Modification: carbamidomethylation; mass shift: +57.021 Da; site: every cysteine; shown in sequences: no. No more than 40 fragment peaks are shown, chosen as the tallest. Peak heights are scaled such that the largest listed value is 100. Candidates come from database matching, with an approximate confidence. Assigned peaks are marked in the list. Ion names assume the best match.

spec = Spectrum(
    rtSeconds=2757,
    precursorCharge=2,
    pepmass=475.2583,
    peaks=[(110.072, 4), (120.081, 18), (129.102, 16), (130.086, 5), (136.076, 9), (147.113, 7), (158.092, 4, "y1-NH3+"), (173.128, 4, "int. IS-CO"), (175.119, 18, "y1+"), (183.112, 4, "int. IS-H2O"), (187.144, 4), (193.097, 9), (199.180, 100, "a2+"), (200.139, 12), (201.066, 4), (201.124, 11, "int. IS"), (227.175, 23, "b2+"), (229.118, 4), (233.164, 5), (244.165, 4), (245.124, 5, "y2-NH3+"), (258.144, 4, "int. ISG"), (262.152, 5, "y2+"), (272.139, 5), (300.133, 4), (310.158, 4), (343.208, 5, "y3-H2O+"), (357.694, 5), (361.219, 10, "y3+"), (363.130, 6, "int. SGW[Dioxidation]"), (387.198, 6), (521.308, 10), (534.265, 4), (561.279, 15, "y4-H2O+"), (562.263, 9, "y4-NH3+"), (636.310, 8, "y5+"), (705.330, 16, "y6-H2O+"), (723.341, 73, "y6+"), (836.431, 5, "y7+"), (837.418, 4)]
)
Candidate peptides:
1. LISGW[Dioxidation]VSR [high]
Mods: dioxidation on W5
Chemical formula: C42H68N12O13
Error: -0.9 ppm
Share of listed intensity explained: 70%
Cleavages seen: 6 of 7
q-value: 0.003
Source protein: Exportin-1 (Xpo1, Q6P5F9)
Species: Mus musculus
Precursor neutral mass: 948.502 Da
Stretches of unproven order: G4-W5

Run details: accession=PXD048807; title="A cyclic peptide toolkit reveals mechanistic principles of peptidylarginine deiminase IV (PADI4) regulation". Sample: Mus musculus. Sample conditions: strain: E14 mouse embryonic stem cells; material: cell lysate; genotype: stable expression of human PADI4; extract: cyclic peptide pull-down. Peptides were produced with trypsin as the protease. Instrument = Q Exactive; fragmentation = HCD.